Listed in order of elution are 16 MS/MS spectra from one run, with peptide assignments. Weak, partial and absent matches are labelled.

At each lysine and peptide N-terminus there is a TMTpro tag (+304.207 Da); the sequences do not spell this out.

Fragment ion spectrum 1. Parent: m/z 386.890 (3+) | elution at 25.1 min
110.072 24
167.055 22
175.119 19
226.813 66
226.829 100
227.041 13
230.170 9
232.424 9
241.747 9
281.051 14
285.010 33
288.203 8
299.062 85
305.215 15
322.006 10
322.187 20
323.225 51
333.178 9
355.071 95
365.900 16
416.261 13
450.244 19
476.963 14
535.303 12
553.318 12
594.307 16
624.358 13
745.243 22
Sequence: ETAHQLR
Confidence in the match: 90%
Elemental formula: C43[13C]7H84N14[15N]2O15
Share of listed intensity explained: 16%
Cleavages seen: 5 of 6
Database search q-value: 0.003
From protein: Ribonuclease G (cafA, Q6MGS1)
Assigned peaks: 110.072 is immonium H | 175.119 is y1 | 305.215 is cleaved tag | 416.261 is y3 | 624.358 is y5 | 553.318 is y4 | 535.303 is b2 | 288.203 is y2

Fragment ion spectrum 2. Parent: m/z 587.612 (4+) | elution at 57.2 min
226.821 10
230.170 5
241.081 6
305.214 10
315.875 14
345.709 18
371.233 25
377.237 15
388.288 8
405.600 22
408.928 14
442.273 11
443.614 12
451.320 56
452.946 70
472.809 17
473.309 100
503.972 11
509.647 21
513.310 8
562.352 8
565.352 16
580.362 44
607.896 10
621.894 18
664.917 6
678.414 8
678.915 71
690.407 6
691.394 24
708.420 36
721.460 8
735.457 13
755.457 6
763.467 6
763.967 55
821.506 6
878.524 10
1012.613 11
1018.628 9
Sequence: HAKPSINIGIQEK
Confidence in the match: 99%
Elemental formula: C87[13C]21H182N22[15N]6O28
Share of listed intensity explained: 77%
Cleavages seen: 11 of 12
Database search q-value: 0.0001
From protein: Probable DNA-binding stress protein (Bd1236, Q6MNL2)
Assigned peaks: 473.309 is b3(2+) | 678.915 is b7(2+) | 452.946 is b7(3+) | 451.320 is y1 | 763.967 is b9(2+) | 580.362 is y2 | 708.420 is y3 | 691.394 is y3-17 | 509.647 is b9(3+) | 621.894 is b6(2+) | 345.709 is y3-18(2+) | 565.352 is b5(2+) | 377.237 is b5(3+) | 315.875 is b3(3+) | 735.457 is b8(2+) | 442.273 is b1 | 878.524 is y5 | 305.214 is cleaved tag | 513.310 is b2 | 562.352 is y2-18 | 690.407 is y3-18 | 821.506 is y4 | 755.457 is b9-17(2+)

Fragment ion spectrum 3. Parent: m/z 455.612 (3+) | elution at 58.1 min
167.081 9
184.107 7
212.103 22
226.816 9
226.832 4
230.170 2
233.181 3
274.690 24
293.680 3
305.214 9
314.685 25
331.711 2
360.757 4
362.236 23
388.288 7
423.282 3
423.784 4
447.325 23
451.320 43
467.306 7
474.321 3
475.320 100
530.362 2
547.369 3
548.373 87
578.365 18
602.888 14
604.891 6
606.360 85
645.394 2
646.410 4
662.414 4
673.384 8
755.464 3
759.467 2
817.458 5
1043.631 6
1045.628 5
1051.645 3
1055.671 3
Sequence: GLMPNPK
Confidence in the match: 99%
Elemental formula: C49[13C]14H107N11[15N]4O15S
Share of listed intensity explained: 77%
Cleavages seen: 6 of 6
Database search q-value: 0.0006
From protein: Large ribosomal subunit protein uL1 (rplA, Q6MJ04)
Assigned peaks: 475.320 is b2 | 548.373 is y2 | 606.360 is b3 | 451.320 is y1 | 274.690 is y2(2+) | 447.325 is a2 | 362.236 is b1 | 212.103 is internal PN | 578.365 is a3 | 305.214 is cleaved tag | 184.107 is internal PN-28 | 817.458 is b5 | 662.414 is y3 | 530.362 is y2-18 | 759.467 is y4 | 645.394 is y3-17 | 331.711 is y3(2+)

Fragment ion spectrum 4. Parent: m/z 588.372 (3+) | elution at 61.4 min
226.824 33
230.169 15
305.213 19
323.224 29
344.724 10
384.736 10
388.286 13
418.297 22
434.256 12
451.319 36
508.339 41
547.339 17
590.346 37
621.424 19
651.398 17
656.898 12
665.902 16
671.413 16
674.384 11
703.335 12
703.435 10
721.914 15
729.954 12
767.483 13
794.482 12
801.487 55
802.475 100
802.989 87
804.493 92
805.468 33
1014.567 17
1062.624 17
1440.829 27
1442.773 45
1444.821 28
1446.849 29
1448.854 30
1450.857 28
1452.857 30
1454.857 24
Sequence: LNRPLTLAEK
Confidence in the match: 90%
Elemental formula: C67[13C]14H141N17[15N]4O21
Share of listed intensity explained: 14%
Cleavages seen: 4 of 9
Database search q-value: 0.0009
From protein: Aconitate hydratase A (leuC, Q6MJJ3)
Assigned peaks: 451.319 is y1 | 418.297 is b1 | 305.213 is cleaved tag | 651.398 is y3 | 671.413 is b3-17 | 767.483 is b4-18 | 656.898 is b9(2+) | 344.724 is b3(2+) | 384.736 is b4-17(2+)

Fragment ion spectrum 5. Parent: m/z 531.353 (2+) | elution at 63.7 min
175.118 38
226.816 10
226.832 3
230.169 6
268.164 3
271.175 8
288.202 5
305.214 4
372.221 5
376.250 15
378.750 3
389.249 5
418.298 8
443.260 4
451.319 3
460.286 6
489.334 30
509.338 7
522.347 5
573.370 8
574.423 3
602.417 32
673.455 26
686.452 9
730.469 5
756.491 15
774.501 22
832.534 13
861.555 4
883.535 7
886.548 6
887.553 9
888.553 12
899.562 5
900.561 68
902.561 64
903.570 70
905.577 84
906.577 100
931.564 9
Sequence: ALIATIR
Confidence in the match: 85%
Also possible: AILATLR (prob. 10%)
The sequence fits with Ile and with Leu.
Elemental formula: C42[13C]7H89N11[15N]2O12
Share of listed intensity explained: 32%
Cleavages seen: 6 of 6
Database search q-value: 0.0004
From protein: Dihydrolipoamide acetyltransferase component of pyruvate dehydrogenase complex (pdhC, Q6MPR6)
Assigned peaks, assuming the first: 175.118 is y1 | 602.417 is b3 | 489.334 is b2 | 673.455 is b4 | 774.501 is b5 | 376.250 is b1 | 756.491 is b5-18 | 686.452 is y6 | 271.175 is y2-17 | 573.370 is y5 | 460.286 is y4 | 522.347 is prec-18(2+) | 288.202 is y2 | 372.221 is y3-17 | 389.249 is y3 | 305.214 is cleaved tag | 443.260 is y4-17 | 574.423 is a3

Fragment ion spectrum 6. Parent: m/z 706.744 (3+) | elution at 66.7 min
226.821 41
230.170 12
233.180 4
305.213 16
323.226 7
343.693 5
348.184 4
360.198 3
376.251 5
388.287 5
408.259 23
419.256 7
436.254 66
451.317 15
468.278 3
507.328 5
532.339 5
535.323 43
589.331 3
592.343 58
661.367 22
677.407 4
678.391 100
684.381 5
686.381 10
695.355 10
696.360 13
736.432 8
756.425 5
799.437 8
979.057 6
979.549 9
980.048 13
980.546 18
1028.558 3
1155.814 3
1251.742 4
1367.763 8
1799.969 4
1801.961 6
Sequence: YLGLPSEKVYANR
Confidence in the match: 90%
Elemental formula: C85[13C]14H158N20[15N]4O26
Share of listed intensity explained: 16%
Cleavages seen: 4 of 12
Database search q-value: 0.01
From protein: Thioredoxin reductase (trxB, Q6MQT7)
Assigned peaks: 592.343 is y7(2+) | 305.213 is cleaved tag | 1367.763 is y9 | 684.381 is y9(2+) | 468.278 is b1 | 360.198 is y3

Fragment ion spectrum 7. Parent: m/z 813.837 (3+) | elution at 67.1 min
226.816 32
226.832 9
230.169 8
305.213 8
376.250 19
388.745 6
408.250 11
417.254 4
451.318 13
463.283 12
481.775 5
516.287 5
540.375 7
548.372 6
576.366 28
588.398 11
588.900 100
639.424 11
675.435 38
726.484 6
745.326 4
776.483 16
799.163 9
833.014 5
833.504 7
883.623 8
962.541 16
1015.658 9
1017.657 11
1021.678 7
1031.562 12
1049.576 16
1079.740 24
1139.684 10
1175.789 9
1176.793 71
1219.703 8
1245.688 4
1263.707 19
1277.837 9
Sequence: ASIVTGESLTPPVKK
Confidence in the match: 99%
Elemental formula: C92[13C]21H194N20[15N]6O31
Share of listed intensity explained: 73%
Cleavages seen: 13 of 14
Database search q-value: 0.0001
From protein: Uncharacterized protein (Bd3839, Q6MGT3)
Assigned peaks: 588.900 is y5(2+) | 1176.793 is y5 | 675.435 is b4 | 576.366 is b3 | 1079.740 is y4 | 1263.707 is b10 | 376.250 is b1 | 776.483 is b5 | 1049.576 is b8 | 962.541 is b7 | 451.318 is y1 | 1031.562 is b8-18 | 463.283 is b2 | 639.424 is y6(2+) | 1277.837 is y6 | 305.213 is cleaved tag | 883.623 is y2 | 833.504 is b6 | 540.375 is y4(2+) | 548.372 is a3 | 726.484 is internal PPVK | 1245.688 is b10-18

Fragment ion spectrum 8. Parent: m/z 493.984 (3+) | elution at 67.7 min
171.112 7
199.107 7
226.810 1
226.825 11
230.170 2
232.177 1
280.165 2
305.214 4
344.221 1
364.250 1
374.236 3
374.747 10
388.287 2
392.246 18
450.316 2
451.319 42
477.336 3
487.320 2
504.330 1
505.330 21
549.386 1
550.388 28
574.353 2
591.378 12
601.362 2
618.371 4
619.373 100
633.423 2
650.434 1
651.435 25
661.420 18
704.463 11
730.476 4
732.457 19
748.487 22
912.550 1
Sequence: SLNIPTVK
Confidence in the match: 99%
Elemental formula: C55[13C]14H120N12[15N]4O18
Share of listed intensity explained: 87%
Cleavages seen: 7 of 7
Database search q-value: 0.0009
From protein: Penicillin-binding protein 1A (mrcA, Q6MRC8)
Assigned peaks: 619.373 is b3 | 451.319 is y1 | 550.388 is y2 | 651.435 is y3 | 748.487 is y4 | 505.330 is b2 | 732.457 is b4 | 392.246 is b1 | 591.378 is a3 | 704.463 is a4 | 374.747 is y4(2+) | 171.112 is internal PT-28 | 199.107 is internal PT | 305.214 is cleaved tag | 730.476 is y4-18 | 477.336 is a2 | 487.320 is b2-18 | 633.423 is y3-18 | 601.362 is b3-18 | 364.250 is a1 | 912.550 is b6-18

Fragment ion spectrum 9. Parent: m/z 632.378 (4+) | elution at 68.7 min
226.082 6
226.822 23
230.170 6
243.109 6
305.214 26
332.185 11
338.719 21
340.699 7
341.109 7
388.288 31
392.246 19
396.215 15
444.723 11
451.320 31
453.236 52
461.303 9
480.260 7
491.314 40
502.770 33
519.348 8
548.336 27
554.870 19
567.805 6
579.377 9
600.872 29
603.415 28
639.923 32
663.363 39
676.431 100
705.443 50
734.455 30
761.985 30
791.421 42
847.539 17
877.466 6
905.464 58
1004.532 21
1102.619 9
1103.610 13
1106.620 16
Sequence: SVGDQNVIMGLKPQK
Confidence in the match: 75%
Also possible: SVGDQNVIMGIKPQK (prob. 25%)
The sequence fits with Ile and with Leu.
Assigned peaks, assuming the first: 676.431 is y3 | 905.464 is b6 | 705.443 is y7(2+) | 791.421 is b5 | 491.314 is b2 | 663.363 is b4 | 639.923 is y6(2+) | 451.320 is y1 | 734.455 is internal MGLK | 761.985 is y8(2+) | 603.415 is internal GLK | 548.336 is b3 | 305.214 is cleaved tag | 338.719 is y3(2+) | 1004.532 is b7 | 554.870 is y4(2+) | 392.246 is b1 | 579.377 is y2 | 243.109 is internal QN | 877.466 is a6

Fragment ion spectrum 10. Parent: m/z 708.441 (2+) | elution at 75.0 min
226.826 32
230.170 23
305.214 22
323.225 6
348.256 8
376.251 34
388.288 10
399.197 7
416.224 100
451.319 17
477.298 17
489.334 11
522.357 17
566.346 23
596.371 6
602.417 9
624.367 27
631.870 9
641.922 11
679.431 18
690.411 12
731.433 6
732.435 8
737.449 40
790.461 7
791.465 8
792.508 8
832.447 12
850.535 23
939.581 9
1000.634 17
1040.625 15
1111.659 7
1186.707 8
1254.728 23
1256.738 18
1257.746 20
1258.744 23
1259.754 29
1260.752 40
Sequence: ATFLLKD
Confidence in the match: 99%
Elemental formula: C54[13C]14H112N10[15N]4O17
Share of listed intensity explained: 35%
Cleavages seen: 6 of 6
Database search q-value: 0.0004
From protein: Putative DNA alkylation repair enzyme (Bd1342, Q6MNB7)
Assigned peaks: 737.449 is b4 | 376.251 is b1 | 624.367 is b3 | 566.346 is y2 | 850.535 is b5 | 305.214 is cleaved tag | 679.431 is y3 | 477.298 is b2 | 1040.625 is y6 | 641.922 is b6(2+) | 939.581 is y5 | 792.508 is y4 | 348.256 is a1 | 596.371 is a3

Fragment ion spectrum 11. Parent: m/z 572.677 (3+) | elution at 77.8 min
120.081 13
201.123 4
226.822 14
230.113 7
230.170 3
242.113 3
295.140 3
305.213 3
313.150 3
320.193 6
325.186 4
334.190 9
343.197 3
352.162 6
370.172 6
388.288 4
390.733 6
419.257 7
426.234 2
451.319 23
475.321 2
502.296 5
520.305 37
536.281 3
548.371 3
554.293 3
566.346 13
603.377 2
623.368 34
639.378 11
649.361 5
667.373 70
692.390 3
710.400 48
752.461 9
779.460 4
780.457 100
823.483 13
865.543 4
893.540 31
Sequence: NTFLIISGDK
Confidence in the match: 99%
Elemental formula: C66[13C]14H132N14[15N]4O22
Share of listed intensity explained: 82%
Cleavages seen: 9 of 9
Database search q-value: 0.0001
From protein: Putative transcriptional regulator (Bd3465, Q6MHS5)
Assigned peaks: 780.457 is b4 | 667.373 is b3 | 710.400 is y4 | 520.305 is b2 | 623.368 is y3 | 893.540 is b5 | 451.319 is y1 | 120.081 is immonium F | 566.346 is y2 | 823.483 is y5 | 639.378 is a3 | 752.461 is a4 | 419.257 is b1 | 649.361 is b3-18 | 502.296 is b2-18 | 865.543 is a5 | 201.123 is internal IS | 305.213 is cleaved tag | 692.390 is y4-18

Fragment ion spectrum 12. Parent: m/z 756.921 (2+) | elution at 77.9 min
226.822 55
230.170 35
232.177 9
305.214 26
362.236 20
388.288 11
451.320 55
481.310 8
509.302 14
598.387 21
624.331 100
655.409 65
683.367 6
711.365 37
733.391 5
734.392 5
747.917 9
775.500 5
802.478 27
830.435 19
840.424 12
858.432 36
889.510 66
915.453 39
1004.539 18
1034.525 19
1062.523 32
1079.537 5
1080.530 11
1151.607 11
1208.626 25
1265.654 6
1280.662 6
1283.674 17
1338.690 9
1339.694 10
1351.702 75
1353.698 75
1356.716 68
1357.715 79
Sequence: GFDSFGFK
Confidence in the match: 99%
Elemental formula: C60[13C]14H107N11[15N]4O18
Share of listed intensity explained: 56%
Cleavages seen: 7 of 7
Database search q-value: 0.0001
From protein: Alginate export domain-containing protein (Bd3348, Q6MI29)
Assigned peaks: 624.331 is b3 | 889.510 is y5 | 655.409 is y3 | 451.320 is y1 | 915.453 is b6 | 711.365 is b4 | 858.432 is b5 | 1062.523 is b7 | 802.478 is y4 | 305.214 is cleaved tag | 598.387 is y2 | 362.236 is b1 | 830.435 is a5 | 1034.525 is a7 | 1004.539 is y6 | 509.302 is b2 | 840.424 is b5-18 | 1151.607 is y7 | 747.917 is prec-18(2+) | 481.310 is a2 | 683.367 is a4

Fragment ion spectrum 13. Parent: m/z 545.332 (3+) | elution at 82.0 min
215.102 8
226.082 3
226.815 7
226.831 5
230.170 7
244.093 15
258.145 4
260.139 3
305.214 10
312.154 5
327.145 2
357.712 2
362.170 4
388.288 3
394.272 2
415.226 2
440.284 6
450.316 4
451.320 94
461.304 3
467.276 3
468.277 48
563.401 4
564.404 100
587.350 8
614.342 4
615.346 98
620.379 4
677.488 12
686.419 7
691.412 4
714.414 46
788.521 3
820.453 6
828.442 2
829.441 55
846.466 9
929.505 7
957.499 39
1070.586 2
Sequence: YFVDQIIK
Confidence in the match: 99%
Elemental formula: C66[13C]14H126N12[15N]4O19
Share of listed intensity explained: 86%
Cleavages seen: 7 of 7
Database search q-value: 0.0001
From protein: Uncharacterized protein (Bd2680, Q6MJT8)
Assigned peaks: 564.404 is y2 | 615.346 is b2 | 451.320 is y1 | 829.441 is b4 | 468.277 is b1 | 714.414 is b3 | 957.499 is b5 | 244.093 is internal DQ | 677.488 is y3 | 305.214 is cleaved tag | 587.350 is a2 | 215.102 is internal VD | 929.505 is a5 | 686.419 is a3 | 440.284 is a1 | 362.170 is internal FVD | 788.521 is y4-17 | 1070.586 is b6

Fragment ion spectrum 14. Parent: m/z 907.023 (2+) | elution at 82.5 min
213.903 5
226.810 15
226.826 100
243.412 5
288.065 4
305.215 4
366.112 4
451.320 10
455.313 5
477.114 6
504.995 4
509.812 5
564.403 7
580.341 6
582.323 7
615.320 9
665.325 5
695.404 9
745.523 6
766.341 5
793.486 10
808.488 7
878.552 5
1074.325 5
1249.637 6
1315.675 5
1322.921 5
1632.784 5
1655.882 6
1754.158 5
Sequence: NYILYYDLK
Confidence in the match: 98%
Elemental formula: C75[13C]14H135N13[15N]4O22
Share of listed intensity explained: 18%
Cleavages seen: 5 of 8
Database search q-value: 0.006
From protein: LPS export ABC transporter permease LptG (Bd2760, Q6MJL5)
Assigned peaks: 451.320 is y1 | 695.404 is b3 | 808.488 is b4 | 582.323 is b2 | 564.403 is y2 | 1249.637 is b7 | 305.215 is cleaved tag

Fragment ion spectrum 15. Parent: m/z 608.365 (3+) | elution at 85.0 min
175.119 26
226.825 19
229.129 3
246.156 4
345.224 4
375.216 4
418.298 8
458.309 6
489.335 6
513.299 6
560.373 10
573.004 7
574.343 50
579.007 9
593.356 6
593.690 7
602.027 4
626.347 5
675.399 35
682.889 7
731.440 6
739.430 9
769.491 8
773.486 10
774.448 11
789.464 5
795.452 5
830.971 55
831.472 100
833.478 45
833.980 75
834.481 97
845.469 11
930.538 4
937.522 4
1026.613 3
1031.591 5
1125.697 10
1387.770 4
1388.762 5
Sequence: LAAVGGLAAGIAHEIR
Confidence in the match: 90%
Elemental formula: C75[13C]7H140N22[15N]2O22
Share of listed intensity explained: 11%
Cleavages seen: 7 of 15
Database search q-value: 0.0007
From protein: histidine kinase (pilS, Q6MMW1)
Assigned peaks: 175.119 is y1 | 560.373 is b3 | 773.486 is b6 | 418.298 is b1 | 489.335 is b2 | 795.452 is y7 | 1388.762 is y15-17 | 1387.770 is y15-18 | 937.522 is y9

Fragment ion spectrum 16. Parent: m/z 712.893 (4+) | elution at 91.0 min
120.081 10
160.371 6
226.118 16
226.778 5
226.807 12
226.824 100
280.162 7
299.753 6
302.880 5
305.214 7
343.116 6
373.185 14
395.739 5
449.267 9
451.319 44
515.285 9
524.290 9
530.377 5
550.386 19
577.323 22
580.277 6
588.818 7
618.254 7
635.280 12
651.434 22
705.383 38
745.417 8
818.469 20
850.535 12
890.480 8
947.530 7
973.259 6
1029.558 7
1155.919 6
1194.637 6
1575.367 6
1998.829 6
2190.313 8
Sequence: GSQQLQTFPQFFDAVAQTVK
Confidence in the match: 90%
Elemental formula: C118[13C]14H204N28[15N]4O37
Share of listed intensity explained: 51%
Cleavages seen: 9 of 19
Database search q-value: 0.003
From protein: Helicase (hrpB, Q6MIP3)
Assigned peaks: 451.319 is y1 | 705.383 is b4 | 577.323 is b3 | 651.434 is y3 | 818.469 is b5 | 550.386 is y2 | 226.118 is internal PQ | 373.185 is internal FPQ | 635.280 is internal PQFFD | 850.535 is y5 | 120.081 is immonium F | 449.267 is b2 | 1029.558 is b7-18 | 305.214 is cleaved tag | 1194.637 is b8

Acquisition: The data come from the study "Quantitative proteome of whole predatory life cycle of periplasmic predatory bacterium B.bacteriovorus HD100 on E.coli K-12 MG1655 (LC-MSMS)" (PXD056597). The material is from Bdellovibrio bacteriovorus HD100. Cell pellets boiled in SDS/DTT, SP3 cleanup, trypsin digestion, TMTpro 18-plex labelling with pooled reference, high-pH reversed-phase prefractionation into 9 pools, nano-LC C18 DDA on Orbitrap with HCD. Experimental condition: strain: HD100 and K-12 MG1655; material: cell pellet; genotype: wild type; medium: Ca/HEPES buffer. Proteins were digested with trypsin. What were the spectra measured on? Orbitrap Fusion Lumos.